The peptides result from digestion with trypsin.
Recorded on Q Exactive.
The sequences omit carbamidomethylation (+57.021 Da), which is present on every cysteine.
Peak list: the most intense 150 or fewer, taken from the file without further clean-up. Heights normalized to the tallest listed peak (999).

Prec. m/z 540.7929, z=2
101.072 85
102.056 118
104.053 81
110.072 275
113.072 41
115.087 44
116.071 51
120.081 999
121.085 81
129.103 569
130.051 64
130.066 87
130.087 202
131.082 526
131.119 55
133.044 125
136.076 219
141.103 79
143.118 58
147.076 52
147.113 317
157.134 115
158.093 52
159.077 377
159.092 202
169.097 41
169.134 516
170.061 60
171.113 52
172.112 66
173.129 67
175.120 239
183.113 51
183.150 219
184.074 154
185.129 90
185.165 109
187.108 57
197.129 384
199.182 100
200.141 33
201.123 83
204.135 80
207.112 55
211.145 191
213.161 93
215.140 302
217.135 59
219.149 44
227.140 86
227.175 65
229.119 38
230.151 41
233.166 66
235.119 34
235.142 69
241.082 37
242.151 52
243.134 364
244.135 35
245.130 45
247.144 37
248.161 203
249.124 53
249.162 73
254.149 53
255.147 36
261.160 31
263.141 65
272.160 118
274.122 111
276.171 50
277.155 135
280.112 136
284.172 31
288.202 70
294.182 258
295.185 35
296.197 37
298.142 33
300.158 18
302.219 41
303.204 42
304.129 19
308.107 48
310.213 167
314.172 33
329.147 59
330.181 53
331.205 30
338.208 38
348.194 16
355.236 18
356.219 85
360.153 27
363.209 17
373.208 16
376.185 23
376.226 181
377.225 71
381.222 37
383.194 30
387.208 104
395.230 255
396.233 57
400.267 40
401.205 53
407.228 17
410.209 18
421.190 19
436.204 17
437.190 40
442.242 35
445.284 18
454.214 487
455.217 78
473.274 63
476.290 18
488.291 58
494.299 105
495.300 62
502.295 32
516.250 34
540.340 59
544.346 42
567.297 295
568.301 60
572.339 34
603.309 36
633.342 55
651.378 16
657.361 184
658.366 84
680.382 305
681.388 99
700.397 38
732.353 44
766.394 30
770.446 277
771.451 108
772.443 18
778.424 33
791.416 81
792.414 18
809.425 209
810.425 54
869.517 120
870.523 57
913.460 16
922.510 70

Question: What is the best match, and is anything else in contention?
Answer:
#1 SALEILCFK	99%

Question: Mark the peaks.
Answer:
102.056,imm(E)
120.081,imm(F)
121.085,imm(F) 13C
129.103,y1-H2O
130.087,y1-NH3
131.082,a2
133.044,imm(C(cam))
147.113,y1
159.077,b2
254.149,b3-H2O
272.160,b3
276.171,y2-H2O
277.155,y2-NH3
294.182,y2
295.185,y2 13C
314.172,int. ALE
338.208,int. LEI-H2O
356.219,int. LEI
373.208,a4
383.194,b4-H2O
387.208,int. ILC
401.205,b4
421.190,int. LCF
436.204,y3-H2O
437.190,y3-NH3
454.214,y3
455.217,y3 13C
516.250,int. EILC
567.297,y4
568.301,y4 13C
680.382,y5
681.388,y5 13C
791.416,y6-H2O
792.414,y6-H2O 13C
809.425,y6
810.425,y6 13C
922.510,y7